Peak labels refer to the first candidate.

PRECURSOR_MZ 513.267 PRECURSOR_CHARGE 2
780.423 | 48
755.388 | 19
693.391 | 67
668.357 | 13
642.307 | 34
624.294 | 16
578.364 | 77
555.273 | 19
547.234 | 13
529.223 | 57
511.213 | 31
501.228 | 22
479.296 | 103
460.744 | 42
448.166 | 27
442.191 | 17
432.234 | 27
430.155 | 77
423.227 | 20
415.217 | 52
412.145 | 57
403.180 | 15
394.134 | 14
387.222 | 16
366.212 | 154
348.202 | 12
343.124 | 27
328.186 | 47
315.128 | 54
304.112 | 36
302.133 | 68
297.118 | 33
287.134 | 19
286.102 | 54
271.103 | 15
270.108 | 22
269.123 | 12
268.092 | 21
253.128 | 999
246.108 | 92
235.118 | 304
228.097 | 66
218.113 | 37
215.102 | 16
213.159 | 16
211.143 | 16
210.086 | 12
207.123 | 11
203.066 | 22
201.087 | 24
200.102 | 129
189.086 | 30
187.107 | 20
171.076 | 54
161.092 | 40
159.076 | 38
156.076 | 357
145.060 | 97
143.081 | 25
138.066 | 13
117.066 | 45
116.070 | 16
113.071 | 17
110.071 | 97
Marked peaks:
110.071 → immonium H
117.066 → a2
138.066 → y1-H2O
145.060 → b2
156.076 → y1
159.076 → int. GT
161.092 → int. TS-CO
171.076 → int. TS-H2O
187.107 → int. DV-CO
189.086 → int. TS
203.066 → int. SD
211.143 → int. LP
213.159 → int. VI
215.102 → int. DV
218.113 → a3
228.097 → b3-H2O
235.118 → y2-H2O
246.108 → b3
253.128 → y2
286.102 → int. TSD-H2O
302.133 → int. SDV
304.112 → int. TSD
315.128 → b4-H2O
328.186 → int. DVI
348.202 → y3-H2O
366.212 → y3
403.180 → int. TSDV
415.217 → int. SDVI
430.155 → b5-H2O
432.234 → y8-H2O 2+
448.166 → b5
460.744 → y9-H2O 2+
479.296 → y4
529.223 → b6-H2O
547.234 → b6
578.364 → y5
642.307 → b7-H2O
693.391 → y6
755.388 → b8-H2O
780.423 → y7
Best hit: SGTSDVILPH (0.99)
Theoretical neutral mass: 1024.5189 Da | Bonds covered: 8 of 9 | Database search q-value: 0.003 | Protein: DELTA-actitoxin-Afr1c (A0A515MEN7) | Residues the ladder does not order: S1-G2

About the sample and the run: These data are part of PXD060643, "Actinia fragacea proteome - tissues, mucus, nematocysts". The sample was sourced from Actinia fragacea. The sample: extract: SDT buffer protein extract, trypsin digest. The digesting enzyme was trypsin. Fragmentation was carried out by HCD, with Q Exactive HF as the instrument.